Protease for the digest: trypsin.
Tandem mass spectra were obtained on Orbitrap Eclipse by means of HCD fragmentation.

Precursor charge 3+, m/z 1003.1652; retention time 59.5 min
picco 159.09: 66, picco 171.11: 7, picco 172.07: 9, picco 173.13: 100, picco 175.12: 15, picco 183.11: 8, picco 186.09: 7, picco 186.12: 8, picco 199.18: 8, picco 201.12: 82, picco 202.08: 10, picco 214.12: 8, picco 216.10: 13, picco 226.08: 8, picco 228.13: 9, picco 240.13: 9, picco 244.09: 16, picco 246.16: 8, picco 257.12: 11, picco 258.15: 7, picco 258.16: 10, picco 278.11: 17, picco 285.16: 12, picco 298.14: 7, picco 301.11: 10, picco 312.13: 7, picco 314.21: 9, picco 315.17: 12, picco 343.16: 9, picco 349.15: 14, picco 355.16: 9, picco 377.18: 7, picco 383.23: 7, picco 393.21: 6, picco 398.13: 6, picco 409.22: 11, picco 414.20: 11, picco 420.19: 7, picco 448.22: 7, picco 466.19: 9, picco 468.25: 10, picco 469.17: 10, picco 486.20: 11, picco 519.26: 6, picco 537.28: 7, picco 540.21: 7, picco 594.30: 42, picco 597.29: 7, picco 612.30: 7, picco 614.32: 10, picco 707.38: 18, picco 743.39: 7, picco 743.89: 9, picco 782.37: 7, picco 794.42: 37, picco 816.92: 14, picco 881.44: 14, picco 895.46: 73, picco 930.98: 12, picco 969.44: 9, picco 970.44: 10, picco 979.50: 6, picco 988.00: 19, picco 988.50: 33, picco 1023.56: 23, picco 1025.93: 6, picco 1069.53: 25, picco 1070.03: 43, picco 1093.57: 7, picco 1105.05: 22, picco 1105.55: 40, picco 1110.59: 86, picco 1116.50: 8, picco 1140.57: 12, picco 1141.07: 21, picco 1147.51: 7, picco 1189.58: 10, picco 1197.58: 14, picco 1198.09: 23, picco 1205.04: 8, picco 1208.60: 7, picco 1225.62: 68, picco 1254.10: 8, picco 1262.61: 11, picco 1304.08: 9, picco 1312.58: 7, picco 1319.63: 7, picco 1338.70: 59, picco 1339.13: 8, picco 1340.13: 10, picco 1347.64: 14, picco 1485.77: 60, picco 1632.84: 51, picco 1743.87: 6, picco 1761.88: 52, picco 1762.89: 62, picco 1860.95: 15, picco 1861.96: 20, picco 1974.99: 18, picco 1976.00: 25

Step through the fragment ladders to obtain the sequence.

Precursor at m/z 1003.1652 and 3+, hence neutral mass 3006.474 Da.

Stepping through the y ions from the C-terminus, beginning from water plus a proton (19.018):
y1 175.12: +156.10 = R
y2 246.16: +71.04 = A
y3 409.22: +163.06 = Y
y4 537.28: +128.06 = Q
y5 594.30: +57.02 = G
y6 707.38: +113.08 = L/I
y7 794.42: +87.04 = S
y8 895.46: +101.04 = T
y9 1023.56: +128.10 = K
y10 1110.59: +87.03 = S
y11 1225.62: +115.03 = D
y12 1338.70: +113.08 = L/I
y13 1485.77: +147.07 = F
y14 1632.84: +147.07 = F
y15 1761.88: +129.04 = E
y16 1860.95: +99.07 = V
y17 1974.99: +114.04 = N
Intact peptide (MH+) less the final y ion: 1032.49 = an unassigned stretch

b series, read from the N-terminus, starting from a proton (1.007):
b2 201.12: +200.11 = a gap, perhaps L/I + S, or T + V
b3 314.21: +113.09 = L/I
b? 614.32: +300.11 = a gap, perhaps H + Y, or N + W

The complement of y 1974.99 lies 419.18 from b 614.32: an unassigned stretch

Sequence with mass gaps: (200.11 Da)L(300.11 Da)(419.18 Da)NVEFFLDSKTSLGQYAR. L stands for leucine or isoleucine, which have the same mass.

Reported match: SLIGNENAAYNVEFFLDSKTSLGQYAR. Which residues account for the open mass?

SL accounts for the 200.11 gap (calc. 200.116).
GNE accounts for the 300.11 gap (calc. 300.107).
NAAY accounts for the 419.18 gap (calc. 419.180).
Calculated mass 3006.472 Da; observed 3006.474 Da.

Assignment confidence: near certain
Fragment assignments:
a2	173.13
y10	1110.59
b2	201.12
y8	895.46
y11	1225.62
y15 isotope	1762.89
y13	1485.77
y12	1338.70
y15	1761.88
y14	1632.84
y18^2 isotope	1070.03
y5	594.30
y19^2 isotope	1105.55
y7	794.42
y17^2 isotope	988.50
y17 isotope	1976.00
y18^2	1069.53
y21^2 isotope	1198.09
y9	1023.56
y19^2	1105.05
y20^2 isotope	1141.07
y16 isotope	1861.96
y17^2	988.00
y17	1974.99
y6	707.38
internal-YN	278.11
internal-NE	244.09
y16	1860.95
y1	175.12
y14^2	816.92
y15^2	881.44
internal-AYN	349.15
y24^2	1347.64
y21^2	1197.58
internal-NE-28	216.10
y16^2	930.98
y20^2	1140.57
internal-IGN	285.16
internal-NAA	257.12
y3	409.22
internal-IGNE	414.20
b5-17	468.25
b6	614.32
internal-GNE	301.11
internal-SLG-18	240.13
internal-GN	172.07
b3	314.21
internal-NVE	343.16
y13^2 isotope	743.89
b2-18	183.11
y24-17^2	1339.13
y2	246.16
internal-NE-18	226.08
internal-NV	214.12
internal-NV-28	186.12
b8-17	782.37
internal-YNV	377.18
internal-NAAY	420.19
y4	537.28
y11-17	1208.60
y10-17	1093.57
y13^2	743.39
b6-17	597.29
internal-NA	186.09
internal-IG	171.11
internal-AYNV	448.22
internal-SLG	258.15
y15-18	1743.87
y17-17^2	979.50